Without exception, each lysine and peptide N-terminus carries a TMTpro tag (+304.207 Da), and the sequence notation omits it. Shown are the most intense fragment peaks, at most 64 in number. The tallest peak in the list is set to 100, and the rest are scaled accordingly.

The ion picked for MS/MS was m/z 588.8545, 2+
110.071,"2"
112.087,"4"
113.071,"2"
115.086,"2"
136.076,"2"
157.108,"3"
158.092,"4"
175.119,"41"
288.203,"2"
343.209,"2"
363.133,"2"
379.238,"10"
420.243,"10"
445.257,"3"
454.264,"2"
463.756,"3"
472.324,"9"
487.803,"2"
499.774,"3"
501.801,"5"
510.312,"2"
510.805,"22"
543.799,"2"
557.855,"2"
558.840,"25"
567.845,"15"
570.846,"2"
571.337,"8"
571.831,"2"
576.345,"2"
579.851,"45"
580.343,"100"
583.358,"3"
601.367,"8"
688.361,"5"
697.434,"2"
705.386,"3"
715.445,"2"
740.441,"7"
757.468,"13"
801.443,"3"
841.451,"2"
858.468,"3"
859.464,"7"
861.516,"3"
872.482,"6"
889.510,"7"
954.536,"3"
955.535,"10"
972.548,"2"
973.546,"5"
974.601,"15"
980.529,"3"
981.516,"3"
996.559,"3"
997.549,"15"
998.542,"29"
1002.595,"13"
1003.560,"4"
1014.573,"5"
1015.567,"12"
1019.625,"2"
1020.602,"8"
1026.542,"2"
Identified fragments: y1 = 175.119; y2 = 288.203; y4 = 472.324; y5 = 601.367; y6 = 757.468; y6²⁺ = 379.238; b1 = 420.243; b2 = 576.345; b3 = 705.386; b5 = 889.510; b5²⁺ = 445.257; b6 = 1002.595; b6²⁺ = 501.801; y1-H2O = 157.108; y1-NH3 = 158.092; y5-H2O = 583.358; y6-NH3 = 740.441; b3-NH3 = 688.361; b4-NH3 = 801.443; b5-NH3 = 872.482; a5 = 861.516; a6 = 974.601; parent-H2O²⁺ = 579.851; parent-NH3²⁺ = 580.343; immonium R-NH3 = 112.087
Suggested sequence: DRELALR
Posterior probability: 0.90
Other possibilities: none
PTMs: only the fixed ones; Chemical formula: C44[13C]7H90N14[15N]2O15; Calculated mass: 1175.6947 Da; Precursor error: -0.2 ppm; Source protein: Unconventional myosin-VI (Myo6, Q64331); Position in protein: 1009-1015; Protein's organism: Mus musculus; Precursor neutral mass: 1175.694 Da

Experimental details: Species sampled: Mus musculus. The sample: extract: streptavidin-enriched biotinylated proteins; fraction: fraction 3. The protease used was trypsin. The spectra were recorded with HCD fragmentation.